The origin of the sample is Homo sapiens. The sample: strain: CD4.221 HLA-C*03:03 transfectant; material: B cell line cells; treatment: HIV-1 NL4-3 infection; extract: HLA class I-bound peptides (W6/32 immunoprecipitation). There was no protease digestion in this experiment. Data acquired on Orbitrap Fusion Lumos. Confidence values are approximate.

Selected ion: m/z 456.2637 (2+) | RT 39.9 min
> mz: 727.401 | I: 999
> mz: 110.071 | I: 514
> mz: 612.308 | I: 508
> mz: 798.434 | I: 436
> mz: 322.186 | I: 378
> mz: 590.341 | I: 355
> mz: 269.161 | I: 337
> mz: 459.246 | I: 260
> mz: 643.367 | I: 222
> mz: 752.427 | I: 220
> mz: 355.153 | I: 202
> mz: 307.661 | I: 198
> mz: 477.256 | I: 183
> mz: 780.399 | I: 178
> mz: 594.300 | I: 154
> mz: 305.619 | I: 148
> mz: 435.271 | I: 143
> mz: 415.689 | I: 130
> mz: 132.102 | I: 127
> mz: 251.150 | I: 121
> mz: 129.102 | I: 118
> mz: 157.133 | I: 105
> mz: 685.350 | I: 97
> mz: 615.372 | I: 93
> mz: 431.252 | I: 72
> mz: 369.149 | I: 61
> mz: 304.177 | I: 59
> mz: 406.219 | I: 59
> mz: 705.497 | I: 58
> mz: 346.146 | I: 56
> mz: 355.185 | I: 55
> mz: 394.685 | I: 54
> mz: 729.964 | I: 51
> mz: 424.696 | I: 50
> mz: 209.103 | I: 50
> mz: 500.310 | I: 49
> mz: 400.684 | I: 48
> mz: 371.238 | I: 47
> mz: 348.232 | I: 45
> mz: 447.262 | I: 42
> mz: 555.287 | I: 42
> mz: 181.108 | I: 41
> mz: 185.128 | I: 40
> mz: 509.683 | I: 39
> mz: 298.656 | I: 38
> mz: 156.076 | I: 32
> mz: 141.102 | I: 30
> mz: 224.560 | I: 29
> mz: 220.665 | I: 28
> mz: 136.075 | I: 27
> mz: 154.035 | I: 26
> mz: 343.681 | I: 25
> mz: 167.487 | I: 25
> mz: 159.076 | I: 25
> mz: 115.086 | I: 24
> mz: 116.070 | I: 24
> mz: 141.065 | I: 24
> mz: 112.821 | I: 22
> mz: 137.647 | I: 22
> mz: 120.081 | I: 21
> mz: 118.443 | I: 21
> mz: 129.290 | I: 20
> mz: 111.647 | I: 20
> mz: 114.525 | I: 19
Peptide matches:
1) LAHLAHHL, probability 0.99
Monoisotopic mass: 910.5137 Da
Precursor error: -1.0 ppm
Share of listed intensity explained: 59%
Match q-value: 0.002
Taxon: Homo sapiens
Residues whose order the peaks leave open: none
Annotated peaks: y6 = 727.401; imm(H) = 110.071; y7 = 798.434; b3 = 322.186; y5 = 590.341; y2 = 269.161; y4-H2O = 459.246; b6 = 643.367; y4 = 477.256; b4 = 435.271; y1 = 132.102; y2-H2O = 251.150; a2 = 157.133; a6 = 615.372; b3-H2O = 304.177; y3 = 406.219; internal AH = 209.103; p-H2O²⁺ = 447.262; internal AH-CO = 181.108; b2 = 185.128